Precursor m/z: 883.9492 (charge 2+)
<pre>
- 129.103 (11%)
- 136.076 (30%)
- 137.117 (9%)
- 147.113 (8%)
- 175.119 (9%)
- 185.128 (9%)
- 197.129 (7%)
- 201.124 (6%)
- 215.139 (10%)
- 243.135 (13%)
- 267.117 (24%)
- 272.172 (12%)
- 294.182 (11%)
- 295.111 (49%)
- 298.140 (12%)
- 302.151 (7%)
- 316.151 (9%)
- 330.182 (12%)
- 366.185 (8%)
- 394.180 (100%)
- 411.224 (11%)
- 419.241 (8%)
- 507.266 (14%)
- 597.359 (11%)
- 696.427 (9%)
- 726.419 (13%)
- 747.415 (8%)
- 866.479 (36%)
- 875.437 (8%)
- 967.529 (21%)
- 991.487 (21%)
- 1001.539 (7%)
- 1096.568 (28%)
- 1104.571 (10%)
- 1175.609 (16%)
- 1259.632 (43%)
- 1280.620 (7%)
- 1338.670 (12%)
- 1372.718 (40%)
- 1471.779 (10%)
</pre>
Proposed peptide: DVTLYAIDEGTVAFPR (confidence 90%)
Modifications: none
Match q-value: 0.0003
Protein: Nicotinate phosphoribosyltransferase (Naprt, Q9VQX4)
Species: Drosophila melanogaster
Peak labels: 136.076 -> imm Y, 175.119 -> y1, 272.172 -> y2, 298.140 -> b3-H2O, 316.151 -> b3, 411.224 -> b4-H2O, 419.241 -> y3, 747.415 -> y7, 875.437 -> prec-NH3++, 991.487 -> y9, 1104.571 -> y10, 1175.609 -> y11, 1338.670 -> y12
Likely also present: M[Oxidation]FVLYETPAGYAIFK/2 at m/z 883.45, with 147.113 -> y1, 294.182 -> y2, 295.111 -> b2, 394.180 -> b3, 507.266 -> b4, 866.479 -> y8, 967.529 -> y9, 1096.568 -> y10, 1259.632 -> y11, 1372.718 -> y12, 1471.779 -> y13

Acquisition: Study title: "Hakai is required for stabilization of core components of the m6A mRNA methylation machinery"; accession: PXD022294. The sample comes from Drosophila melanogaster. The peptides result from digestion with trypsin. Spectra from Q Exactive Plus, fragmentation method HCD.